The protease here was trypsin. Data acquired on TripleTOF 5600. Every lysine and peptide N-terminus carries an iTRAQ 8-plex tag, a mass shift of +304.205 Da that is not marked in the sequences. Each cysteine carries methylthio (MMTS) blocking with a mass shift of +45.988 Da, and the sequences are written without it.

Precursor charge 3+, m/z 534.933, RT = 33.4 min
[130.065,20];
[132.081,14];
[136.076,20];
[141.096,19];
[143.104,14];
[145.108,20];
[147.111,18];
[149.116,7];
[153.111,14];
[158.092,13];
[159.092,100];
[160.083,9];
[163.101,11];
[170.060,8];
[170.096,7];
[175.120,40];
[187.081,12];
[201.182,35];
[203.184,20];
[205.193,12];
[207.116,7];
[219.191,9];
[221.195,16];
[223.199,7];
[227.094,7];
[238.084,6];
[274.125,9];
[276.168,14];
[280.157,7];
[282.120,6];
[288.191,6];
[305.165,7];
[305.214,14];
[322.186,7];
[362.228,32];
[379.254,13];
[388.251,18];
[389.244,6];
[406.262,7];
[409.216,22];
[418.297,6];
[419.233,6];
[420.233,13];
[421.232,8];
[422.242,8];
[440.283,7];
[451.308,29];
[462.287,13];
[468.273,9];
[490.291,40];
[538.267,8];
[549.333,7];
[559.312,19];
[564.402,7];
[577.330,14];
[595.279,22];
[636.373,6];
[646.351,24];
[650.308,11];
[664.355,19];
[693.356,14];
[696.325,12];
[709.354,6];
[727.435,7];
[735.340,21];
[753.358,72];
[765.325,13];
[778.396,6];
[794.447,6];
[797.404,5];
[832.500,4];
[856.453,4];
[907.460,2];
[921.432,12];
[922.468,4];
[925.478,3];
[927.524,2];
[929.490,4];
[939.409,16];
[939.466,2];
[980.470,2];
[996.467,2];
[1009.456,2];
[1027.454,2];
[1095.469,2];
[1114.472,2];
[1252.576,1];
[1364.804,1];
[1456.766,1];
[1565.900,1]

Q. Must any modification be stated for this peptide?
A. No.

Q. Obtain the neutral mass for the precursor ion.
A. From (m/z − 1.00728) × 3 we get 1601.777 Da.

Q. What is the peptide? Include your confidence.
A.
1) GQSSWGTGESFR (0.99)

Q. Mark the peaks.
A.
158.092 y1-NH3+
159.092 immonium W
175.120 y1+
305.165 y2-NH3+
305.214 cleaved tag
322.186 y2+
362.228 b1+
409.216 y3+
490.291 b2+
538.267 y4+
549.333 a3+
559.312 b3-H2O+
577.330 b3+
595.279 y5+
646.351 b4-H2O+
664.355 b4+
696.325 y6+
735.340 y7-H2O+
753.358 y7+
907.460 b6+
921.432 y8-H2O+
1009.456 y9-NH3+
1095.469 y10-H2O+

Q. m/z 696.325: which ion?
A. m/z 696.325 = y6+; the last 6 residues (TGESFR), charge 1+.

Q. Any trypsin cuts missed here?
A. Missed sites: 0.